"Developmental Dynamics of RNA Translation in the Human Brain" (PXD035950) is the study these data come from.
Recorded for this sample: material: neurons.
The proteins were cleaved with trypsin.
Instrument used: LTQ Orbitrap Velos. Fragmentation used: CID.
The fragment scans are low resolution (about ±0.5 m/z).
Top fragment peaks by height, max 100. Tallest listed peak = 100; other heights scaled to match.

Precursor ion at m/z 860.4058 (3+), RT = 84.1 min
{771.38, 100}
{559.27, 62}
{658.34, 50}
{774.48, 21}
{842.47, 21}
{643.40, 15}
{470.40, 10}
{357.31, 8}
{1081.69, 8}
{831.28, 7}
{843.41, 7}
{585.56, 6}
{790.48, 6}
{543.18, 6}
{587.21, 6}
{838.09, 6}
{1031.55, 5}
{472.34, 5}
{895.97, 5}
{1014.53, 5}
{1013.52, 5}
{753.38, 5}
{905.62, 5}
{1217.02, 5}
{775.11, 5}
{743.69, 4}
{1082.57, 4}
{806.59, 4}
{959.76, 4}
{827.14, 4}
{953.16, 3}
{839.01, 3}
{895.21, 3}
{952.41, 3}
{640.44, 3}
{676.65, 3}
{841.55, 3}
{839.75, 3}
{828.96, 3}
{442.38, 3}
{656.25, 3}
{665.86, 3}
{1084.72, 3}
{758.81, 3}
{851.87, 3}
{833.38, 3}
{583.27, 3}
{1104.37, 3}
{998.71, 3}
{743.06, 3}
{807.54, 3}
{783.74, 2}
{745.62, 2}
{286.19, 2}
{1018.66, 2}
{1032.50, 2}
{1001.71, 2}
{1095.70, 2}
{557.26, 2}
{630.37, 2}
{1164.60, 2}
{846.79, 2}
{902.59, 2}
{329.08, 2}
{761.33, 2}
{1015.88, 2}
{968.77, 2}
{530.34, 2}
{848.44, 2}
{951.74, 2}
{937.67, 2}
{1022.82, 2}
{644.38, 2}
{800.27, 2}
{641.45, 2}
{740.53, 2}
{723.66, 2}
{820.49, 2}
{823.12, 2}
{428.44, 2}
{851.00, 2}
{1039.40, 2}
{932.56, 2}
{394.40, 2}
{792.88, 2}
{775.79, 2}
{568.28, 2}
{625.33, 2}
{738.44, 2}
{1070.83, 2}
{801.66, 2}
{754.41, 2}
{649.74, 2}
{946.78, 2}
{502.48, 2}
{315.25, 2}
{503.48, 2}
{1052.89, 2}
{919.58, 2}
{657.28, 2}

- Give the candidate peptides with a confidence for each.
  SPDDSC[Propionamide]NQLTKFLYGFC[Propionamide]KQSR
Probability correct: 99%

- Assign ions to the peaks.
  b6-H2O+ = 658.34, y12++ = 774.48, b7+ = 790.48, b14++ = 842.47

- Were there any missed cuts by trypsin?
  The peptide has 2, after K11 and K18.

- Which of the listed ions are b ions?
  b7 and b14.